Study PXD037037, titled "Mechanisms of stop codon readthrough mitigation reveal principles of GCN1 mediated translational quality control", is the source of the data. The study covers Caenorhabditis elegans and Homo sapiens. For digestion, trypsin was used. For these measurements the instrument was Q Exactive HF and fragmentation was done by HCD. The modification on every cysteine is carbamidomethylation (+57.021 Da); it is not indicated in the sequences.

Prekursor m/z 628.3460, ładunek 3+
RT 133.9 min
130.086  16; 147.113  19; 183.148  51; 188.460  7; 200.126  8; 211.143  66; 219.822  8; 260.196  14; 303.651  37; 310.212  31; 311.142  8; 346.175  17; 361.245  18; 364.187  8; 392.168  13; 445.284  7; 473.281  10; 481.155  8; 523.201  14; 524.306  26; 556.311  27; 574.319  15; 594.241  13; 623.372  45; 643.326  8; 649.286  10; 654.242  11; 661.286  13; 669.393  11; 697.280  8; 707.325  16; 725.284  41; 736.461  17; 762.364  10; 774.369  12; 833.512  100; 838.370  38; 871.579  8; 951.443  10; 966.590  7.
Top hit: MLM[Oxidation]MMALLVPLVYTIK
Estimated probability: 50%
Other possibilities: M[Oxidation]LMMMALLVPLVYTIK (40%)
The site of the modification is ambiguous.
Protein's organism: Homo sapiens
Annotation, taking the likeliest candidate: 130.086: y1-NH3; 147.113: y1; 183.148: int PL-CO; 211.143: int PL; 260.196: y2; 310.212: int LVP; 346.175: int VYT-H2O; 361.245: y3; 364.187: int VYT; 392.168: b3; 523.201: b4; 524.306: y4; 574.319: int PLVYT; 623.372: y5; 654.242: b5; 661.286: b6-CH4SO; 725.284: b6; 736.461: y6; 774.369: b7-CH4SO; 833.512: y7; 838.370: b7; 951.443: b8